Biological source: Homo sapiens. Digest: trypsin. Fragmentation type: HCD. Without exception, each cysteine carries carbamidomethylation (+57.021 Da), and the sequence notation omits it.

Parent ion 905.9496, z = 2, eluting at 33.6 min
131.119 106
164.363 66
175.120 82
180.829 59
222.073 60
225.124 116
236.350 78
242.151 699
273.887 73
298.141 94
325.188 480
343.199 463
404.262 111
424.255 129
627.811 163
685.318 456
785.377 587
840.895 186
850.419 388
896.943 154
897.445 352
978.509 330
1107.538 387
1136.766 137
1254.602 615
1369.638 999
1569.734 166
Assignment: LQTVDFEQSTEETRK (prob. 0.99)
Modifications: none; Molecular formula: C76H123N21O30; Monoisotopic mass: 1809.8745 Da; Error: +5.6 ppm; Cleavages seen: 7 of 14; Protein: Serpin B11 (SERPINB11, Q96P15); Organism: Homo sapiens; Neutral mass: 1809.885 Da
Peak labels: 1369.638 = y11, 242.151 = b2, 1254.602 = y10, 785.377 = y13++, 325.188 = b3-H2O, 343.199 = b3, 685.318 = y11++, 850.419 = y7, 1107.538 = y9, 897.445 = precursor-NH3++, 840.895 = y14-NH3++, 1569.734 = y13, 627.811 = y10++, 896.943 = precursor-H2O++, 424.255 = b4-H2O, 225.124 = b2-NH3, 404.262 = y3